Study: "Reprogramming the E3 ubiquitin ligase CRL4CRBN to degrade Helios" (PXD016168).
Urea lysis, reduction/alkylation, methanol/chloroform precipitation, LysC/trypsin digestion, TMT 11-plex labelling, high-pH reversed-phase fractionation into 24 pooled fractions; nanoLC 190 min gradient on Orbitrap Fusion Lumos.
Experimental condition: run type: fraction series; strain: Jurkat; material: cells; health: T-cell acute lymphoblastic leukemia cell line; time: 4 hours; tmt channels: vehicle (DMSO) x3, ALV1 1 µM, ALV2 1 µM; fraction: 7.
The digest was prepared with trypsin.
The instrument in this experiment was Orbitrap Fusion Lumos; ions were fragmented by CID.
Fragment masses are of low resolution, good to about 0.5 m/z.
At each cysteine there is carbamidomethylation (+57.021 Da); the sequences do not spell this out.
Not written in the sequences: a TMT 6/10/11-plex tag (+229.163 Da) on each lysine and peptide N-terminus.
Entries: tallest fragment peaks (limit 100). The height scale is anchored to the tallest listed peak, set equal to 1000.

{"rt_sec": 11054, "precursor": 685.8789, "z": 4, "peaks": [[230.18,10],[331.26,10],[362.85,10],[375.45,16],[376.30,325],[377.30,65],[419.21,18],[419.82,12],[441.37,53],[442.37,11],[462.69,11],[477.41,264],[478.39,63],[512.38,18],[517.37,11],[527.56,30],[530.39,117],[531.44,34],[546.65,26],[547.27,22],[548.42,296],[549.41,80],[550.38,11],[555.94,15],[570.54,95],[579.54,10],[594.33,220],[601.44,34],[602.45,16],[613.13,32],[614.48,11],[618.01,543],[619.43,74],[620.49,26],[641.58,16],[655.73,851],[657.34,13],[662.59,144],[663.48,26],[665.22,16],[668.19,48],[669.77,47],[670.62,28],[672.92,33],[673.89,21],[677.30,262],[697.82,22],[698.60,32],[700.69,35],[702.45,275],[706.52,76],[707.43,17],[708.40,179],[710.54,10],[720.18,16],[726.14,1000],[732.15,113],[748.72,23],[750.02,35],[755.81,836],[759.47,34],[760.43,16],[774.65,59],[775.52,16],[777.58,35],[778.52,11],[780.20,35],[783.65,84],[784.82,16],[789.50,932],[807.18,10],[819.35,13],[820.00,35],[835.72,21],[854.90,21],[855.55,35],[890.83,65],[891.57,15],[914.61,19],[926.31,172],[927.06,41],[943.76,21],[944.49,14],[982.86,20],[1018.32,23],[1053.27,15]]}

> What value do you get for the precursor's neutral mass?
2739.486 Da, calculated as (m/z − 1.00728) × 4.

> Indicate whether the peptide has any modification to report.
None.

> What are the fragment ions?
376.30  y1
377.30  y1 13C
477.41  y2
478.39  y2 13C
530.39  y3-H2O
548.42  y3
549.41  y3 13C
601.44  y4-H2O
602.45  y4-H2O 13C
619.43  y4
620.49  y4 13C
662.59  b10 2+
706.52  y5
707.43  y5 13C
777.58  y6
778.52  y6 13C
854.90  b15 2+
926.31  b17 2+
1018.32  b19 2+

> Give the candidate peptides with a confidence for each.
{"VEHEISEGNVATAAAAALASAATK": 0.99}

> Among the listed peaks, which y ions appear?
y1, y2, y3, y4, y5 and y6.